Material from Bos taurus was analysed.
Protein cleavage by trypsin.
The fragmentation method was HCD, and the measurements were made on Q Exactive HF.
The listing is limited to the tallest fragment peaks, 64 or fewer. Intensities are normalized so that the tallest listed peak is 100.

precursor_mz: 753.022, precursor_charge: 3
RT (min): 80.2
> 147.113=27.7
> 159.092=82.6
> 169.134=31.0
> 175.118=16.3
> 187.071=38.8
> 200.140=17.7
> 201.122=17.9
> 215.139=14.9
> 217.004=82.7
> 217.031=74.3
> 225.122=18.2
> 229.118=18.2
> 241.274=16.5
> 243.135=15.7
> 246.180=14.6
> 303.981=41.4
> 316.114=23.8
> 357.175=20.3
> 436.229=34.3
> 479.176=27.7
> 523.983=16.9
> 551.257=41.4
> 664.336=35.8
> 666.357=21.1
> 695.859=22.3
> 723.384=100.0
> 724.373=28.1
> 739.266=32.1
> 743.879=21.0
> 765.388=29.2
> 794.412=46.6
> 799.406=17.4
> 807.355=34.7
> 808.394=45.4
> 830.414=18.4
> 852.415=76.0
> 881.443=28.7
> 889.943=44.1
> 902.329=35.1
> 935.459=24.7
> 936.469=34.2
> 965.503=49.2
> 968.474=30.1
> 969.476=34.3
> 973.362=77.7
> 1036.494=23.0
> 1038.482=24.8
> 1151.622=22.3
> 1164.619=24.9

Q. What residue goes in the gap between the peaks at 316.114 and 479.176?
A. The residue matching the gap of 163.062 is tyrosine (Y), residue mass 163.063.

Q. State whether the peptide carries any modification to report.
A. Modifications to report: none.

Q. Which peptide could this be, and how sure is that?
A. ADEYYPEHTSVLSTIDFGGR - 99%

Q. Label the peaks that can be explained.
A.
- y1, 175.118
- b2, 187.071
- b3, 316.114
- y4, 436.229
- b4, 479.176
- y5, 551.257
- y6, 664.336
- y7, 765.388
- y15-H2O²⁺, 799.406
- y8, 852.415
- y16²⁺, 889.943
- y9, 965.503

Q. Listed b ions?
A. b2, b3 and b4.

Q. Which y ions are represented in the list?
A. y1, y4, y5, y6, y7, y8, y9 and y16.